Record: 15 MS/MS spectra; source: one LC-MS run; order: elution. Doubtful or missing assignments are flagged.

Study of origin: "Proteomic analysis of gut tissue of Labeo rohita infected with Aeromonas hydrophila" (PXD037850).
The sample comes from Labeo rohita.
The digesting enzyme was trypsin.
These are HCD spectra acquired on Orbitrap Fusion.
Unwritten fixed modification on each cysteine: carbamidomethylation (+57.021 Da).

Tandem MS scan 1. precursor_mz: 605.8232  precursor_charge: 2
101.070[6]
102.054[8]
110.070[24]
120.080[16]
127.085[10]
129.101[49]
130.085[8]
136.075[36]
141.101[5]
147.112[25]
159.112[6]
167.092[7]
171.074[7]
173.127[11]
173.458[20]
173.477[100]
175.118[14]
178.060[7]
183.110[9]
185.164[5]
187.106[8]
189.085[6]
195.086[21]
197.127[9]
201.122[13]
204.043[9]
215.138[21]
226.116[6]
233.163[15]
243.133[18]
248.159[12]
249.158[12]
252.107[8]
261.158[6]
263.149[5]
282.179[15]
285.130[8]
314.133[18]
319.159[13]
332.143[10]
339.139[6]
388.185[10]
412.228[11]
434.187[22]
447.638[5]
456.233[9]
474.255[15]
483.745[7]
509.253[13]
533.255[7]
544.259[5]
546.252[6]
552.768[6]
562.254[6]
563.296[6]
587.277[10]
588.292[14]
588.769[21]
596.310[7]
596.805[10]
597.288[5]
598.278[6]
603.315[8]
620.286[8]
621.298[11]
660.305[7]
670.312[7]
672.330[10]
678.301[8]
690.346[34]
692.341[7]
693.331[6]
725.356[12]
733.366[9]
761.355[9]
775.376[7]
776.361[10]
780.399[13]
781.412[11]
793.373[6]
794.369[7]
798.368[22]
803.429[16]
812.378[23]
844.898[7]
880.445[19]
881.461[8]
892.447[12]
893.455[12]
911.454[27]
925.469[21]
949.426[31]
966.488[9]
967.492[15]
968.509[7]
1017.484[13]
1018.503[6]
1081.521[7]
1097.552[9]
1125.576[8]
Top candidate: LSVLQEEHQK
Reliability: 95%
Peak annotations: 147.11 y1; 412.23 y3; 670.31 y5; 798.37 y6; 911.45 y7; 456.23 y7²⁺; 1097.55 y9; 201.12 b2; 129.10 y1-H2O; 130.09 y1-NH3; 183.11 b2-H2O; 282.18 b3-H2O; 781.41 b7-H2O; 173.13 a2; 101.07 imm Q; 102.05 imm E; 110.07 imm H

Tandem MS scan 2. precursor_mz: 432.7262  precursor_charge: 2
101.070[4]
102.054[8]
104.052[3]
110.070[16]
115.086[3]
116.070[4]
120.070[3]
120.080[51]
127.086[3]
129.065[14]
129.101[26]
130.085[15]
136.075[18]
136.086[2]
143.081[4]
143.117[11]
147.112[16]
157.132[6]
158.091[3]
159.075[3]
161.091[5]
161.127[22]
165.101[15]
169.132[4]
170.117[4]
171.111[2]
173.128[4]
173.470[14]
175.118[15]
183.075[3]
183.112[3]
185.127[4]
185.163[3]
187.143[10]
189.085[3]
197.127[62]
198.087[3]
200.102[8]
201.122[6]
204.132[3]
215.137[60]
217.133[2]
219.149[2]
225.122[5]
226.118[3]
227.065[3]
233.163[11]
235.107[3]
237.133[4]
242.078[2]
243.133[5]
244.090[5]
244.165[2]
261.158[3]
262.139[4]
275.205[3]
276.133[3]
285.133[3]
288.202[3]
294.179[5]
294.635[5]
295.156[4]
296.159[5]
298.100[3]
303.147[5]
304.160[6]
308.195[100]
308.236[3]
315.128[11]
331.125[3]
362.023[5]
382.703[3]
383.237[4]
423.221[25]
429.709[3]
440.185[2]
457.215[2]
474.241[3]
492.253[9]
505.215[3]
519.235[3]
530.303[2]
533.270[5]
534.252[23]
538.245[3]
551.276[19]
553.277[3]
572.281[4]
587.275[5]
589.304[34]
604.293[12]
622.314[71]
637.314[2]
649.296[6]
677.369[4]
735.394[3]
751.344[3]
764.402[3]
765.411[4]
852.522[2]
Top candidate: EIAQFEK
Reliability: 95%
Peak annotations: 147.11 y1; 423.22 y3; 551.28 y4; 622.31 y5; 735.39 y6; 243.13 b2; 589.30 b5; 129.10 y1-H2O; 130.09 y1-NH3; 533.27 y4-H2O; 534.25 y4-NH3; 604.29 y5-H2O; 303.15 y5-NH3²⁺; 225.12 b2-H2O; 296.16 b3-H2O; 102.05 a1; 215.14 a2; 101.07 imm Q; 120.08 imm F

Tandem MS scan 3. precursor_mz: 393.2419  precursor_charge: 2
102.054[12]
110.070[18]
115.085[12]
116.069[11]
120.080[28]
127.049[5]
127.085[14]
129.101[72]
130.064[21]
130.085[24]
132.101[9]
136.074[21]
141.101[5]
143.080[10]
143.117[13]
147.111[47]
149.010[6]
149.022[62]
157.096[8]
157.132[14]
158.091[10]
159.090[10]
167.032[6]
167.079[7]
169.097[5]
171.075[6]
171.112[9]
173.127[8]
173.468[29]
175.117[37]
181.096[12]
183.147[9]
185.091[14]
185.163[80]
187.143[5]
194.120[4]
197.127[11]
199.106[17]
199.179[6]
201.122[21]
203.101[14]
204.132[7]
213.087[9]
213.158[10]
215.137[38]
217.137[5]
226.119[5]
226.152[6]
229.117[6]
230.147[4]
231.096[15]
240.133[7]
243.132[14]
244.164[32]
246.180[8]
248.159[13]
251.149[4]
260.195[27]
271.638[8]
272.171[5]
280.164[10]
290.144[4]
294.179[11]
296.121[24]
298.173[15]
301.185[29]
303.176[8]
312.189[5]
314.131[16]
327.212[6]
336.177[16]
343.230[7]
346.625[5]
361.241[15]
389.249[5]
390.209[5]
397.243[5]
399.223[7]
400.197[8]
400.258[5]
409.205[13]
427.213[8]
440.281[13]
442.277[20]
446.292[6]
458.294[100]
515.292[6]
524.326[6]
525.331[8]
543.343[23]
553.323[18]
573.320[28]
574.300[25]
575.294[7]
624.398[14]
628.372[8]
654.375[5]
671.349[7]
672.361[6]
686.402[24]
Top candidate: VIDPTIK
Reliability: 95%
Peak annotations: 147.11 y1; 260.20 y2; 361.24 y3; 458.29 y4; 573.32 y5; 686.40 y6; 213.16 b2; 129.10 y1-H2O; 130.09 y1-NH3; 343.23 y3-H2O; 440.28 y4-H2O; 185.16 a2; 294.18 internal PTI-H2O; 296.12 internal DPT-H2O; 312.19 internal PTI; 314.13 internal DPT; 427.21 internal IDPT

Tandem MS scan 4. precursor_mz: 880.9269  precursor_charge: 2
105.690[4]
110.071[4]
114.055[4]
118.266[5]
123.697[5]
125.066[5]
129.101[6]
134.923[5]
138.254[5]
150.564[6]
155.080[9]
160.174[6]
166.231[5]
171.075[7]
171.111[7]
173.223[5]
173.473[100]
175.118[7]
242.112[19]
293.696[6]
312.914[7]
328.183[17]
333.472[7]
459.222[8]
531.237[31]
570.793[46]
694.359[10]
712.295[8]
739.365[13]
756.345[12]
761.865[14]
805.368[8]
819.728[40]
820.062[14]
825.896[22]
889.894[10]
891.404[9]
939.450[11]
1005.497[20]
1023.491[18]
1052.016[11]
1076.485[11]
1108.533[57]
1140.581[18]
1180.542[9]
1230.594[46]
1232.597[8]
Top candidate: KEASDPQPYEGEAALR
Reliability: 60%
Peak annotations: 175.12 y1; 1005.50 y9; 1230.59 y11; 531.24 b5; 756.35 b7; 891.40 y8-NH3

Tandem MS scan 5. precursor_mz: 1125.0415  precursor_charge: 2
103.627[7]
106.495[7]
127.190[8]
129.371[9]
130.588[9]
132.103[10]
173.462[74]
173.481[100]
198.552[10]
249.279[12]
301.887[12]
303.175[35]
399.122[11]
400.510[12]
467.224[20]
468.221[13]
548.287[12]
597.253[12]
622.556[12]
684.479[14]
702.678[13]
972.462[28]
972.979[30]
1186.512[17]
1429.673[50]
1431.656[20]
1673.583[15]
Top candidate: unassigned

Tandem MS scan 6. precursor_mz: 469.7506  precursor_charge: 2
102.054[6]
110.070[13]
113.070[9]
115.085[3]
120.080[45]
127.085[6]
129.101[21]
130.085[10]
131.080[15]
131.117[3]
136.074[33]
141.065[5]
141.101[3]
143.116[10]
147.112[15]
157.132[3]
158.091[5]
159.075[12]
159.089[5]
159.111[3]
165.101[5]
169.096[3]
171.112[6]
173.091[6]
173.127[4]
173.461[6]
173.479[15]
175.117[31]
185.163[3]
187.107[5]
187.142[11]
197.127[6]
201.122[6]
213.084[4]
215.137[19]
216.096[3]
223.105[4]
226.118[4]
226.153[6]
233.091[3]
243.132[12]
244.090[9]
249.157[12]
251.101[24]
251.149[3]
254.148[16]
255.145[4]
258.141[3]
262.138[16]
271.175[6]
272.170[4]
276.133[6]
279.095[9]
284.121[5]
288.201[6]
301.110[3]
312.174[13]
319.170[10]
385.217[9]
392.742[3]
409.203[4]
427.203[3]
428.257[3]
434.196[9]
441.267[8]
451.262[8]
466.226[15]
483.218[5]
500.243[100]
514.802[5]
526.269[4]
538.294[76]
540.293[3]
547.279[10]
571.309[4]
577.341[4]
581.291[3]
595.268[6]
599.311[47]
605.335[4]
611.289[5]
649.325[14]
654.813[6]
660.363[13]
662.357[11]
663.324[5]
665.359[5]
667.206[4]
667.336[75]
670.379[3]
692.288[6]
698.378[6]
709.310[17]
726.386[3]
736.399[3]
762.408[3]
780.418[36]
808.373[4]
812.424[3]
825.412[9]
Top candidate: GTLESYIR
Reliability: 95%
Peak annotations: 175.12 y1; 288.20 y2; 451.26 y3; 538.29 y4; 667.34 y5; 780.42 y6; 159.08 b2; 158.09 y1-NH3; 271.18 y2-NH3; 649.33 y5-H2O; 762.41 y6-H2O; 141.07 b2-H2O; 254.15 b3-H2O; 131.08 a2; 102.05 imm E; 136.07 imm Y
Probable second peptide in the scan: DYLIDGSR, charge 2, m/z 469.73; its peaks: 279.10 b2; 319.17 y3; 434.20 y4; 547.28 y5; 660.36 y6

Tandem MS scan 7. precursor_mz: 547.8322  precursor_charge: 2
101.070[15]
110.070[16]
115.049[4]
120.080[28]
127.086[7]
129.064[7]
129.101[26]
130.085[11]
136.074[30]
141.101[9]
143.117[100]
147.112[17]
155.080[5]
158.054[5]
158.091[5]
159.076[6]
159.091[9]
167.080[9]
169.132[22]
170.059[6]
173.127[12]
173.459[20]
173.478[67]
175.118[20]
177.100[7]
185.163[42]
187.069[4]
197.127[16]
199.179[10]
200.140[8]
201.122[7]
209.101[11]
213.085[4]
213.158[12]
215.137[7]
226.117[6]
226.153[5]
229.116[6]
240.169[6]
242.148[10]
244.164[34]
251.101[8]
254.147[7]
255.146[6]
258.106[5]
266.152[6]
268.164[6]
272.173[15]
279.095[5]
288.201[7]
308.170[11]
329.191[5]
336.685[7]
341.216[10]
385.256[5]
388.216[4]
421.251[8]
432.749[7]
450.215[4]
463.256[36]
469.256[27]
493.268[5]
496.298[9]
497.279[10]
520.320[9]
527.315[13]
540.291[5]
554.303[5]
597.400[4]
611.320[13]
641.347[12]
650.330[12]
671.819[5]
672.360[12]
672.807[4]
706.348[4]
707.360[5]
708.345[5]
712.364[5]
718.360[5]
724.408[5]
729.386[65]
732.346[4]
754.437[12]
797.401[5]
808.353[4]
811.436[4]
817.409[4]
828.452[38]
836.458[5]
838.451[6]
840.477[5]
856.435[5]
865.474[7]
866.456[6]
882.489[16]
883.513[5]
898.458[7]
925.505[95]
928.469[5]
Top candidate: VLQLNPSVPK
Reliability: 80%
Peak annotations: 147.11 y1; 244.16 y2; 527.32 y5; 754.44 y7; 213.16 b2; 341.22 b3; 129.10 y1-H2O; 130.09 y1-NH3; 226.15 y2-H2O; 865.47 y8-NH3; 432.75 y8-H2O²⁺; 185.16 a2; 101.07 imm Q
Probable second peptide in the scan: VIAHVPQTFTVDTSK, charge 3, m/z 548.30; its peaks: 421.25 b4; 450.22 y4; 520.32 b5; 650.33 y6; 797.40 y7

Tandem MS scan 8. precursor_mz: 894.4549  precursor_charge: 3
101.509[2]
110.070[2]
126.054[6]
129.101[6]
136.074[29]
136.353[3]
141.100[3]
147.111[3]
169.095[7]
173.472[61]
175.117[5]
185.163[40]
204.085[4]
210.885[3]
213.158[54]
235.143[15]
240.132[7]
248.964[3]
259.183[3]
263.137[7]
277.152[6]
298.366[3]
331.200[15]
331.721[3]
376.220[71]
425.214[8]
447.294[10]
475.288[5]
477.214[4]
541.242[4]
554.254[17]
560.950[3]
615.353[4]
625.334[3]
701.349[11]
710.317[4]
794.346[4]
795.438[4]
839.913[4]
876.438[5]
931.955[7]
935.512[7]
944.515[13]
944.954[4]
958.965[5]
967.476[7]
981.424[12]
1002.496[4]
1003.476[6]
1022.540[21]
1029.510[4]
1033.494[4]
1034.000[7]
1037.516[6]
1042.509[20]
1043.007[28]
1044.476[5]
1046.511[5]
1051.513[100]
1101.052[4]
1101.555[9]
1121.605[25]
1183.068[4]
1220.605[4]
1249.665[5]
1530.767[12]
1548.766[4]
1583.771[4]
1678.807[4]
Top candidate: not identified

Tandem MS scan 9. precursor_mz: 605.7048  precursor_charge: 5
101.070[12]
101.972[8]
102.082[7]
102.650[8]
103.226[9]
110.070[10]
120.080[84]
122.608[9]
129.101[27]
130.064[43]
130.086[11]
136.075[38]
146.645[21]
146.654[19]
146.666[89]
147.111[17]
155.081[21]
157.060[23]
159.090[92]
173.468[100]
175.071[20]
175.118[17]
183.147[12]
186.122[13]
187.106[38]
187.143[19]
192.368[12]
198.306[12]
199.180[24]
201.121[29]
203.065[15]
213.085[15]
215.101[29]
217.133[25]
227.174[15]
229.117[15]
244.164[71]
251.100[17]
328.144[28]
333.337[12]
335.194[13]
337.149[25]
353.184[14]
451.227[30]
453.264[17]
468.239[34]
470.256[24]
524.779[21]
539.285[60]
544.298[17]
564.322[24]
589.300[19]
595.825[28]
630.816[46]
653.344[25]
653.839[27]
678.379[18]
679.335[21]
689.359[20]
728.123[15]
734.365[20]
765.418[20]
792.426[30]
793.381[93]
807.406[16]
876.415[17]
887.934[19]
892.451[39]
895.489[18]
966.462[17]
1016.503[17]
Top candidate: SDPFTLNPHGALPDWADLGDIGKHPEPK
Reliability: 90%
Peak annotations: 147.11 y1; 244.16 y2; 187.11 y3²⁺; 470.26 y4; 792.43 y7; 453.26 y8²⁺; 539.29 y10²⁺; 595.83 y11²⁺; 653.34 y12²⁺; 887.93 y16²⁺; 203.07 b2; 129.10 y1-H2O; 130.09 y1-NH3; 589.30 y5-H2O; 175.07 a2; 110.07 imm H; 120.08 imm F; 159.09 imm W

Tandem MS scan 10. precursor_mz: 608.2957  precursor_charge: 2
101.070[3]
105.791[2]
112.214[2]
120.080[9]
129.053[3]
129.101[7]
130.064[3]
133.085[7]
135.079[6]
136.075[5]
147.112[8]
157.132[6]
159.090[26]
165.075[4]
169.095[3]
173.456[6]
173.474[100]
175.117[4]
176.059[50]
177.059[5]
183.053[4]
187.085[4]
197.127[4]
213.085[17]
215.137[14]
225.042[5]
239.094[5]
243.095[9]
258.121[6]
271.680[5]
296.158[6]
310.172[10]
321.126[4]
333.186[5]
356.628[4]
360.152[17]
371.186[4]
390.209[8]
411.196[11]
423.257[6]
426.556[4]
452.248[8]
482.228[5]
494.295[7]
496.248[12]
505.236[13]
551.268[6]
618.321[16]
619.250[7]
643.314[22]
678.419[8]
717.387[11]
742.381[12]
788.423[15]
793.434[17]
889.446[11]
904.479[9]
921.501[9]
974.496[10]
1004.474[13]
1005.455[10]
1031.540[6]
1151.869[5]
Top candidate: unidentified

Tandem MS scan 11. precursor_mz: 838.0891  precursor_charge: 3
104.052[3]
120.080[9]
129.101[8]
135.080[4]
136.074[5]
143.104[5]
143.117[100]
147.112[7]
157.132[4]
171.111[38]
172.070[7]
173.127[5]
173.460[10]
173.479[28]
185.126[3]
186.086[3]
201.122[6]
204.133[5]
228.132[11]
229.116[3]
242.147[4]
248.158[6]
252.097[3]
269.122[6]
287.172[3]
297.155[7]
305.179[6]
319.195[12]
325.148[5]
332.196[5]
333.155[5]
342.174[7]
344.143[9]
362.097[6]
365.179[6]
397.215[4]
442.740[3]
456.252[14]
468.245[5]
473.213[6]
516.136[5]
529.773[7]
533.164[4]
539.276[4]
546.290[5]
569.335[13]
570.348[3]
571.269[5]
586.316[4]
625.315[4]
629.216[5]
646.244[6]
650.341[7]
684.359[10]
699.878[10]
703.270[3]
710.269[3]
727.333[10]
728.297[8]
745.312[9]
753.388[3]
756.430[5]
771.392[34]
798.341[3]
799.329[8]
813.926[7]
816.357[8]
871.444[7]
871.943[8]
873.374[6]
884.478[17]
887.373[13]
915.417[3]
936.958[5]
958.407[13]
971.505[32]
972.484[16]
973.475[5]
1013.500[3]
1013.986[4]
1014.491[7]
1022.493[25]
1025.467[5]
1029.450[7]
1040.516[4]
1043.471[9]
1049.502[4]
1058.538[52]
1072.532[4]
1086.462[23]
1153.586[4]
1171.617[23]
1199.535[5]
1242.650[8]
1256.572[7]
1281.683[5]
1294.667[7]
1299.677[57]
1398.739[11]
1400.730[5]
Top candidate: no reliable match
Seems to contain ions of: LAFVDVATGSLGQGLGAACGMAYTGK, charge 3, m/z 839.08; its peaks: 147.11 y1; 185.13 b2; 204.13 y2; 305.18 y3; 332.20 b3; 468.25 y4; 546.29 b5; 887.37 y8; 958.41 y9; 1029.45 y10; 1256.57 y13

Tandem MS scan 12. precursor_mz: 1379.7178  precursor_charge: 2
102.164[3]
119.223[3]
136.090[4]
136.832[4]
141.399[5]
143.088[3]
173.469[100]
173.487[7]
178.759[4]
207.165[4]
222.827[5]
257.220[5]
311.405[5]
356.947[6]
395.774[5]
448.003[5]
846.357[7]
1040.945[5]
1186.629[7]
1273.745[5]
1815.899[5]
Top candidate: unknown

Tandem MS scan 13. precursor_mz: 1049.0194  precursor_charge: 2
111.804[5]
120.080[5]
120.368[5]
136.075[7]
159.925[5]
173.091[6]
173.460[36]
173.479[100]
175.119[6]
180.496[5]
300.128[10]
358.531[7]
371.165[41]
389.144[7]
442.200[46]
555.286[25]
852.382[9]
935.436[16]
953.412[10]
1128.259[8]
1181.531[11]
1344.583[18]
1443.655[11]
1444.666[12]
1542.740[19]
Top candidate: QQNALSPCVDAIIFYTEK
Reliability: 25%
Peak annotations: 1542.74 y13; 371.17 b3; 442.20 b4; 555.29 b5; 120.08 imm F; 136.08 imm Y

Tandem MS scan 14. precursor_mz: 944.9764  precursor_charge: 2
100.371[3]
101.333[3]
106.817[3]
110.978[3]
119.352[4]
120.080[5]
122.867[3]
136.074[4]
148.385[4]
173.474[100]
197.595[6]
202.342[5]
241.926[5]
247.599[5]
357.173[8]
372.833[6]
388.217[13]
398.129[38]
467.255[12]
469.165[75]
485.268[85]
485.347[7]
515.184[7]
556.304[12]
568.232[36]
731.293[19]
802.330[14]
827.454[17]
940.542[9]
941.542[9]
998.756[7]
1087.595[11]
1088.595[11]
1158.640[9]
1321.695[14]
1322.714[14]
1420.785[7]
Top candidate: unknown

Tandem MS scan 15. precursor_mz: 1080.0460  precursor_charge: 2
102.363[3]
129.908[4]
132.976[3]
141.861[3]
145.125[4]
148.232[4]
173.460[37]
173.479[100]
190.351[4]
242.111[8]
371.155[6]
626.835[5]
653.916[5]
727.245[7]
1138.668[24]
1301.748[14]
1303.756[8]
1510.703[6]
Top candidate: [+42.0106]-AGAEGDDSLYPIAVLIDELR
Reliability: 60%
Peak annotations: 1138.67 y10; 1301.75 y11; 242.11 b3; 371.16 b4; 727.25 b8-H2O